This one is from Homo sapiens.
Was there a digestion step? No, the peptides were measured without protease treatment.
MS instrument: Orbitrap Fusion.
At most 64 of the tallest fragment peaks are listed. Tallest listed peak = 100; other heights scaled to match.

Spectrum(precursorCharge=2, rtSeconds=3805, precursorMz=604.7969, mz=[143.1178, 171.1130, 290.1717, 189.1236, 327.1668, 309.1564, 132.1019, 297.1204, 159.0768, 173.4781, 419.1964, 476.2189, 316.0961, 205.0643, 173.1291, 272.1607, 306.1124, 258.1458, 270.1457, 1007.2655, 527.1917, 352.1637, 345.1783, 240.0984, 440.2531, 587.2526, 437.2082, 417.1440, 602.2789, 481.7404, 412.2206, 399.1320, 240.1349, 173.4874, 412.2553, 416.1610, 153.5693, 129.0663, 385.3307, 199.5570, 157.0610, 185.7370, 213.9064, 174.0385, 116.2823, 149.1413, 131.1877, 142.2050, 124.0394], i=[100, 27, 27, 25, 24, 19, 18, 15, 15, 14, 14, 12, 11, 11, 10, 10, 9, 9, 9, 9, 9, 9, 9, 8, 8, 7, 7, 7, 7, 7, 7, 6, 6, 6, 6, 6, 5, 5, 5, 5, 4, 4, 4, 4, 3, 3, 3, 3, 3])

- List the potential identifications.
  GISSIEQGM[+15.9949]TGL
Assignment confidence: near certain
Alternative assignments: none in contention

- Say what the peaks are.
  143.1178 a2+
171.1130 b2+
290.1717 y3+
189.1236 y2+
327.1668 b4-H2O+
132.1019 y1+
159.0768 internal TG
419.1964 y4-H2O+
476.2189 y5-H2O+
205.0643 internal GM[+15.9949]
272.1607 y3-H2O+
306.1124 internal GM[+15.9949]T
258.1458 b3+
345.1783 b4+
440.2531 b5-H2O+
437.2082 y4+
240.1349 b3-H2O+

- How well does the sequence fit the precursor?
  theoretical_mz=604.7950; error=+3.1 ppm.

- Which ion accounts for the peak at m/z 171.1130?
  That's b2+ at m/z 171.1130, in other words the first 2 residues (GI), charge 1+.